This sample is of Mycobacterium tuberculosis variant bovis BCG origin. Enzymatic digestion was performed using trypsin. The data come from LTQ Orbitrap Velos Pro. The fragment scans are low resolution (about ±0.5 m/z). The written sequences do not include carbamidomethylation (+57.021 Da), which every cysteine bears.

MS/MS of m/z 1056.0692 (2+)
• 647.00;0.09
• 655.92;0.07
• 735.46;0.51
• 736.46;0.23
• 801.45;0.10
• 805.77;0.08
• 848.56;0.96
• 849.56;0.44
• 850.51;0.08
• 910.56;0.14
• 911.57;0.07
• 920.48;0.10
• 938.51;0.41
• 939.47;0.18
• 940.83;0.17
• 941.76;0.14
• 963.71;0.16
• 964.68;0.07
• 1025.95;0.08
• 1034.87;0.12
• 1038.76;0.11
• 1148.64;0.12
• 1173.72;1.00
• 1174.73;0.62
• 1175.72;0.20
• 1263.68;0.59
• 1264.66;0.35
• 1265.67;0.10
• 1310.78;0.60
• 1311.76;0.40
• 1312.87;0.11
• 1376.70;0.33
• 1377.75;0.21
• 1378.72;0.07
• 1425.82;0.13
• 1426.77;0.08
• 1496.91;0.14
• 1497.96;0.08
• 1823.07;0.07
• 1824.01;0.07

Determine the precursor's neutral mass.
Result 2110.124 Da; calc: (m/z − 1.00728) × 2.

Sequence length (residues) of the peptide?
20 amino acid residues.

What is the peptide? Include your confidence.
TELASLADHPIDLPHVIGGR
Confidence: almost certain, 99%

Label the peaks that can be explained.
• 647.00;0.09 [y12-H2O^2+]
• 655.92;0.07 [y12^2+]
• 735.46;0.51 [y7]
• 736.46;0.23 [y7 13C]
• 801.45;0.10 [b8]
• 805.77;0.08 [?]
• 848.56;0.96 [y8]
• 849.56;0.44 [y8 13C]
• 850.51;0.08 [?]
• 910.56;0.14 [a9]
• 911.57;0.07 [?]
• 920.48;0.10 [b9-H2O]
• 938.51;0.41 [b9]
• 939.47;0.18 [b9 13C]
• 940.83;0.17 [b18^2+ or y18^2+]
• 941.76;0.14 [?]
• 963.71;0.16 [y9]
• 964.68;0.07 [y9 13C]
• 1025.95;0.08 [?]
• 1034.87;0.12 [?]
• 1038.76;0.11 [?]
• 1148.64;0.12 [b11]
• 1173.72;1.00 [y11]
• 1174.73;0.62 [y11 13C]
• 1175.72;0.20 [?]
• 1263.68;0.59 [b12]
• 1264.66;0.35 [b12 13C]
• 1265.67;0.10 [?]
• 1310.78;0.60 [y12]
• 1311.76;0.40 [y12 13C]
• 1312.87;0.11 [?]
• 1376.70;0.33 [b13]
• 1377.75;0.21 [b13 13C]
• 1378.72;0.07 [?]
• 1425.82;0.13 [y13]
• 1426.77;0.08 [y13 13C]
• 1496.91;0.14 [y14]
• 1497.96;0.08 [y14 13C]
• 1823.07;0.07 [b17]
• 1824.01;0.07 [b17 13C]

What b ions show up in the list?
b8, b9, b11, b12, b13 and b17.

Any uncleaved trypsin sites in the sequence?
No missed cleavages.